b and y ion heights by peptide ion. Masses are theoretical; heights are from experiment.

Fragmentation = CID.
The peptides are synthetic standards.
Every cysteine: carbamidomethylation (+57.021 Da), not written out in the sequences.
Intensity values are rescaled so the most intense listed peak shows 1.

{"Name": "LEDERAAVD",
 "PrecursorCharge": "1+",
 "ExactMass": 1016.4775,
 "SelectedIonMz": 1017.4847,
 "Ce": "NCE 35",
 "mzs": [487.203, 531.289, 643.305, 660.331, 714.342, 775.358, 785.379, 884.447],
 "intensities": [0.010, 0.140, 0.100, 1.000, 0.020, 0.210, 0.140, 0.540],
 "ann": ["b4", "y5", "b5", "y6", "b6", "y7", "b7", "b8"]}

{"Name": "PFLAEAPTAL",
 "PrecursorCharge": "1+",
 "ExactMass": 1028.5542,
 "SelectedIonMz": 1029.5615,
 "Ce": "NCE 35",
 "mzs": [358.213, 401.239, 429.250, 472.277, 558.292, 601.319, 629.329, 672.356, 726.382, 785.440, 827.430, 898.467],
 "intensities": [0.100, 0.150, 0.110, 0.110, 0.170, 0.160, 1.000, 0.030, 0.050, 0.040, 0.130, 0.720],
 "ann": ["b3", "y4", "b4", "y5", "b5", "y6", "b6", "y7", "b7", "y8", "b8", "b9"]}

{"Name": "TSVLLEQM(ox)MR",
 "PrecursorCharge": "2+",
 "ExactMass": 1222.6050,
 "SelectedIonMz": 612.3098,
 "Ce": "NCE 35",
 "mzs": [175.119, 189.087, 288.155, 306.159, 355.652, 401.239, 412.194, 453.195, 468.736, 514.324, 518.270, 561.786, 581.253, 643.366, 710.296, 771.425, 823.380, 918.460, 936.464, 1035.533, 1049.501],
 "intensities": [0.045, 0.045, 0.182, 0.045, 0.045, 0.227, 0.068, 0.227, 0.159, 0.250, 0.386, 0.091, 0.864, 0.114, 1.000, 0.159, 0.682, 0.045, 0.409, 0.045, 0.182],
 "ann": ["y1", "b2", "b3", "y2", "y5²⁺", "b4", "y6²⁺", "y3", "y7²⁺", "b5", "y8²⁺", "y9²⁺", "y4", "b6", "y5", "b7", "y6", "b8", "y7", "y8", "b9"]}

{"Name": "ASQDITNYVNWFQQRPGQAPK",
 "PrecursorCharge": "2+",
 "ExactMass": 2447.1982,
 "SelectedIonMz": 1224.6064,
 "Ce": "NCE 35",
 "mzs": [402.162, 443.261, 500.283, 515.246, 597.336, 616.294, 671.854, 728.876, 730.337, 753.437, 778.410, 859.942, 881.495, 893.400, 916.963, 967.487, 974.969, 992.468, 1003.479, 1009.554, 1024.029, 1067.509, 1081.542, 1103.027, 1106.511, 1145.572, 1151.554, 1156.622, 1189.088, 1292.591, 1342.702, 1439.659, 1456.744, 1555.813, 1567.718, 1695.776, 1718.876, 1832.919, 1851.877, 1933.967, 1948.930],
 "intensities": [0.020, 0.010, 0.010, 0.030, 0.280, 0.030, 0.010, 0.030, 0.040, 0.260, 0.050, 0.110, 0.250, 0.140, 0.150, 0.310, 0.100, 0.250, 0.020, 0.450, 0.700, 0.080, 0.190, 0.130, 0.050, 0.120, 0.050, 0.700, 0.110, 0.140, 0.440, 0.220, 1.000, 0.460, 0.030, 0.040, 0.220, 0.120, 0.350, 0.140, 0.010],
 "ann": ["b4", "y4", "y5", "b5", "y6", "b6", "y11²⁺", "y12²⁺", "b7", "y7", "y13²⁺", "y14²⁺", "y8", "b8", "y15²⁺", "y16²⁺", "b16²⁺", "b9", "b17²⁺", "y9", "y17²⁺", "b18²⁺", "y18²⁺", "b19²⁺", "b10", "y19²⁺", "b20²⁺", "y10", "y20²⁺", "b11", "y11", "b12", "y12", "y13", "b13", "b14", "y14", "y15", "b15", "y16", "b16"]}

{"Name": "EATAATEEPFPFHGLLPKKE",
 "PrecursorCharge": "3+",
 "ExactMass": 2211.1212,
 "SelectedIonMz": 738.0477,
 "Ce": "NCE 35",
 "mzs": [276.155, 302.135, 364.239, 373.172, 392.750, 444.209, 461.279, 501.303, 534.814, 545.257, 583.340, 614.387, 674.299, 705.401, 714.825, 769.922, 784.493, 803.342, 834.443, 856.420, 884.967, 900.395, 920.486, 921.552, 956.004, 968.994, 1006.528, 1033.041, 1047.463],
 "intensities": [0.010, 0.040, 0.020, 0.110, 0.010, 0.100, 0.010, 0.060, 0.010, 0.070, 0.120, 0.040, 0.050, 0.430, 0.020, 0.190, 0.010, 0.030, 0.390, 0.030, 0.770, 0.010, 1.000, 0.290, 0.490, 0.010, 0.110, 0.020, 0.010],
 "ann": ["y2", "b3", "y6²⁺", "b4", "y7²⁺", "b5", "y8²⁺", "y4", "y9²⁺", "b6", "y10²⁺", "y5", "b7", "y12²⁺", "b13²⁺", "y13²⁺", "y7", "b8", "y14²⁺", "b16²⁺", "y15²⁺", "b9", "y16²⁺", "y8", "y17²⁺", "b18²⁺", "y18²⁺", "b19²⁺", "b10"]}

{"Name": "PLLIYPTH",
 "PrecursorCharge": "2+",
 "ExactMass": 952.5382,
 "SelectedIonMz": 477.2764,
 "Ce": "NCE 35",
 "mzs": [156.077, 211.144, 257.124, 324.228, 354.177, 372.208, 428.750, 437.312, 517.241, 600.376, 630.325, 697.428, 743.409, 798.476, 856.493],
 "intensities": [0.080, 0.410, 0.020, 0.370, 0.260, 0.010, 0.010, 0.240, 0.530, 0.110, 0.540, 0.010, 1.000, 0.070, 0.090],
 "ann": ["y1", "b2", "y2", "b3", "y3", "y6²⁺", "y7²⁺", "b4", "y4", "b5", "y5", "b6", "y6", "b7", "y7"]}

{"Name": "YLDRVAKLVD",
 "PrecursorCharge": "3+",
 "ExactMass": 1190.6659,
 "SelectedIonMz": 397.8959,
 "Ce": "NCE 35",
 "mzs": [134.045, 233.113, 277.155, 324.179, 346.197, 359.698, 392.182, 458.267, 474.292, 480.287, 514.809, 529.821, 545.329, 718.388],
 "intensities": [0.020, 0.010, 0.110, 0.020, 0.030, 0.020, 0.060, 1.000, 0.040, 0.020, 0.510, 0.110, 0.030, 0.010],
 "ann": ["y1", "y2", "b2", "b5²⁺", "y3", "b6²⁺", "b3", "y8²⁺", "y4", "b8²⁺", "y9²⁺", "b9²⁺", "y5", "b6"]}

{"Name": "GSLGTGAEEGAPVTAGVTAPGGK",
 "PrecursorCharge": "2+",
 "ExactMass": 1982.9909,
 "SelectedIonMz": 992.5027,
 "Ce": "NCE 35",
 "mzs": [358.208, 429.246, 527.798, 530.293, 629.362, 656.349, 673.315, 686.383, 757.420, 784.899, 802.358, 835.423, 858.468, 859.379, 863.934, 930.416, 957.536, 1054.589, 1125.626, 1126.537, 1182.648, 1227.585, 1298.622, 1311.690, 1440.733, 1454.712, 1511.770, 1555.760, 1568.792, 1626.797],
 "intensities": [0.180, 0.050, 0.010, 0.100, 0.020, 0.020, 0.020, 0.140, 0.070, 0.100, 0.040, 0.020, 0.200, 0.090, 0.080, 0.180, 0.010, 1.000, 0.110, 0.130, 0.310, 0.030, 0.060, 0.160, 0.110, 0.070, 0.030, 0.050, 0.040, 0.190],
 "ann": ["y4", "y5", "y12²⁺", "y6", "y7", "y15²⁺", "b8", "y8", "y9", "y18²⁺", "b9", "y19²⁺", "y10", "b10", "y20²⁺", "b11", "y11", "y12", "y13", "b13", "y14", "b14", "b15", "y15", "y16", "b17", "y17", "b18", "y18", "b19"]}

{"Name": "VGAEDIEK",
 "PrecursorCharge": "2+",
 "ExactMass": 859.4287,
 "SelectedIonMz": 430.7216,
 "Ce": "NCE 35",
 "mzs": [147.113, 157.097, 228.134, 276.155, 352.677, 357.177, 381.187, 389.239, 472.204, 504.266, 585.288, 633.309, 704.346, 714.330, 761.368],
 "intensities": [0.030, 0.200, 0.060, 0.030, 0.060, 0.040, 0.010, 0.080, 0.050, 0.130, 0.020, 0.200, 0.670, 0.050, 1.000],
 "ann": ["y1", "b2", "b3", "y2", "y6²⁺", "b4", "y7²⁺", "y3", "b5", "y4", "b6", "y5", "y6", "b7", "y7"]}

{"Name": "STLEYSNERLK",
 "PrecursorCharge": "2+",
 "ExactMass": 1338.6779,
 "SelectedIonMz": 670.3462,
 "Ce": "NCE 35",
 "mzs": [260.197, 302.171, 330.195, 373.711, 416.298, 431.214, 455.243, 519.764, 540.751, 545.341, 576.306, 594.277, 597.293, 626.830, 659.383, 681.309, 746.416, 795.352, 909.479, 924.395, 1038.521, 1080.496, 1151.605, 1193.580],
 "intensities": [0.030, 0.030, 0.015, 0.030, 0.242, 0.136, 0.182, 0.167, 0.136, 0.106, 0.439, 0.076, 0.076, 0.182, 0.258, 0.015, 0.697, 0.061, 1.000, 0.061, 0.364, 0.136, 0.091, 0.167],
 "ann": ["y2", "b3", "y5²⁺", "y6²⁺", "y3", "b4", "y7²⁺", "y8²⁺", "b9²⁺", "y4", "y9²⁺", "b5", "b10²⁺", "y10²⁺", "y5", "b6", "y6", "b7", "y7", "b8", "y8", "b9", "y9", "b10"]}

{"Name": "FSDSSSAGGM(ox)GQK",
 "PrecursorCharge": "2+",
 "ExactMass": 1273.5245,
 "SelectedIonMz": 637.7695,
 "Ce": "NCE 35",
 "mzs": [235.108, 297.139, 332.193, 332.658, 350.135, 376.174, 419.690, 437.167, 463.206, 479.228, 520.719, 524.199, 536.250, 593.271, 611.231, 664.308, 682.268, 739.289, 751.340, 796.311, 838.372, 925.404, 943.346, 1000.368, 1040.431, 1127.463, 1128.426],
 "intensities": [0.080, 0.023, 0.193, 0.023, 0.114, 0.011, 0.057, 0.159, 0.034, 0.068, 0.136, 0.148, 0.182, 1.000, 0.239, 0.477, 0.205, 0.091, 0.682, 0.034, 0.409, 0.330, 0.045, 0.023, 0.250, 0.045, 0.159],
 "ann": ["b2", "y6²⁺", "y3", "y7²⁺", "b3", "y8²⁺", "y9²⁺", "b4", "y10²⁺", "y4", "y11²⁺", "b5", "y5", "y6", "b6", "y7", "b7", "b8", "y8", "b9", "y9", "y10", "b10", "b11", "y11", "y12", "b12"]}